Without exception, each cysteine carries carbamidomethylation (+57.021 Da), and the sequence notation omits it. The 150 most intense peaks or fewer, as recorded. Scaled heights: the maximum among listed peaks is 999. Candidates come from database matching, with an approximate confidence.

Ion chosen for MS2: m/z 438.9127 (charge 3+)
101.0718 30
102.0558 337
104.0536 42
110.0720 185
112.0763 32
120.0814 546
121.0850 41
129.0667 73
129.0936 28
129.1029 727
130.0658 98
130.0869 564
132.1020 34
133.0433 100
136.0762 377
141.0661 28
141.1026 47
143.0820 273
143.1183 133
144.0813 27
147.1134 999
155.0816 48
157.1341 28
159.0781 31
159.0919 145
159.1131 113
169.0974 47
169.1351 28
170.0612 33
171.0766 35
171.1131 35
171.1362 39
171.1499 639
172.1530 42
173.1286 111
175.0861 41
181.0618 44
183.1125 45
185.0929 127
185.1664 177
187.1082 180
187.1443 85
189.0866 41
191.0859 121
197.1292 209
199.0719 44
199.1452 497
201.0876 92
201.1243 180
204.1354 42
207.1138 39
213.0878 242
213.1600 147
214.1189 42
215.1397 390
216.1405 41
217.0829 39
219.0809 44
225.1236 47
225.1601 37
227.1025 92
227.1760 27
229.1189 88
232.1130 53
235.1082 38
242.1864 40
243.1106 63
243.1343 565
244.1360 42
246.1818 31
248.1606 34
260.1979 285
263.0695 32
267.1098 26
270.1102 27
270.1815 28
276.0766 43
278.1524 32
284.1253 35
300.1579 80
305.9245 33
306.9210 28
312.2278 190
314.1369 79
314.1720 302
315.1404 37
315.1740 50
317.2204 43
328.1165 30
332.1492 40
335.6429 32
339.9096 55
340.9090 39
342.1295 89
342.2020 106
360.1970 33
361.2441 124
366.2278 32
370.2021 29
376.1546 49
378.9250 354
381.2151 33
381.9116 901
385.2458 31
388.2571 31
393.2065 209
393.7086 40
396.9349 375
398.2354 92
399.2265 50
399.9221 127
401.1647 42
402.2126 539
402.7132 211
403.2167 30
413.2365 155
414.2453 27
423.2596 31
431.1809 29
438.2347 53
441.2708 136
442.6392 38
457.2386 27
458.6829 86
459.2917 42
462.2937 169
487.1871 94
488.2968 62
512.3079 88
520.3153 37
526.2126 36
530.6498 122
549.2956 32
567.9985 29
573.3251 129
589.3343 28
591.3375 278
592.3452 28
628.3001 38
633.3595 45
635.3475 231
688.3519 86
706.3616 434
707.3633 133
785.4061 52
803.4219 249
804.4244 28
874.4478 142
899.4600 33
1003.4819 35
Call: VVLEAPDETTLK 99%
Modifications: none | Mass error: +6.4 ppm | Bonds covered: 10 of 11 | From protein: Putative peptidyl-tRNA hydrolase PTRHD1 (PTRHD1, Q6GMV3) | Location: 81-92 | Protein's organism: Homo sapiens | Residues the ladder does not order: none
What each peak is: immonium E = 102.0558; y1-18 = 129.1029; y1-17 = 130.0869; y1 = 147.1134; a2 = 171.1499; a2 iso1 = 172.1530; b2 = 199.1452; y2-18 = 242.1864; y2 = 260.1979; int APD = 284.1253; b3 = 312.2278; int LEA = 314.1720; int LEA iso1 = 315.1740; int PDE = 342.1295; int VLE = 342.2020; y3 = 361.2441; y7-18^2 = 393.2065; y7-18^2 iso1 = 393.7086; y7^2 = 402.2126; y7^2 iso1 = 402.7132; y7^2 iso2 = 403.2167; b4-18 = 423.2596; b4 = 441.2708; y4 = 462.2937; b5 = 512.3079; y5-18 = 573.3251; y5 = 591.3375; y5 iso1 = 592.3452; y6-18 = 688.3519; y6 = 706.3616; y6 iso1 = 707.3633; y7-18 = 785.4061; y7 = 803.4219; y7 iso1 = 804.4244; y8 = 874.4478; y9 = 1003.4819

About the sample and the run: The material is from Homo sapiens. Sample conditions: material: colorectal tissue, microdissected cells (FFPE); clinical group: adenoma. Protein cleavage by trypsin. Peptides were fragmented with HCD.